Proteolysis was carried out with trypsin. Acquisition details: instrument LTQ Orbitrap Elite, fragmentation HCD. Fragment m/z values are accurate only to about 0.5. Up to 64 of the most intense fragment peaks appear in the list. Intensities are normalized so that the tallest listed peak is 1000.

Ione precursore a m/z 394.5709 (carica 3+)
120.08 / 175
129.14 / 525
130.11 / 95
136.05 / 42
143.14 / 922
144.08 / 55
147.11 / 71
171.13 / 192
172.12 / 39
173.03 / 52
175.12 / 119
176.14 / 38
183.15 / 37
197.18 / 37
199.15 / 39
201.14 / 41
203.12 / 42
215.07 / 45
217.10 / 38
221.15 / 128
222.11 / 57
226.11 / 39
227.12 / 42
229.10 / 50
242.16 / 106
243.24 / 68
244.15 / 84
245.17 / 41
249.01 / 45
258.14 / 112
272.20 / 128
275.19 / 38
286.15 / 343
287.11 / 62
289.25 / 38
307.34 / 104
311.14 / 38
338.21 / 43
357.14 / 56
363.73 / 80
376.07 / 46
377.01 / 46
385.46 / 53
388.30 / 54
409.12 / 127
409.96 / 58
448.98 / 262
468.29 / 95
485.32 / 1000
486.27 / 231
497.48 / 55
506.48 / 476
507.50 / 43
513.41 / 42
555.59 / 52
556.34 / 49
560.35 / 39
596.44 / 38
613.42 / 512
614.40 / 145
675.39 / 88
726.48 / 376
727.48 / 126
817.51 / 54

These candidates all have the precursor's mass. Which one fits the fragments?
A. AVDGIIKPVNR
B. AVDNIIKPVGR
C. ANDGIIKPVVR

A (AVDGIIKPVNR). b and y ions matched in the spectrum: 14 for A, 9 for B and 3 for C.

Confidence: 99%
Identified fragments: 143.14 a2, 171.13 b2, 175.12 y1, 258.14 a3, 272.20 y2-NH3, 286.15 b3, 289.25 y2, 307.34 y5 2+, 363.73 y6 2+, 388.30 y3, 448.98 y8 2+, 468.29 y4-NH3, 485.32 y4, 486.27 y4 isotope, 506.48 y9 2+, 613.42 y5, 614.40 y5 isotope, 726.48 y6, 727.48 y6 isotope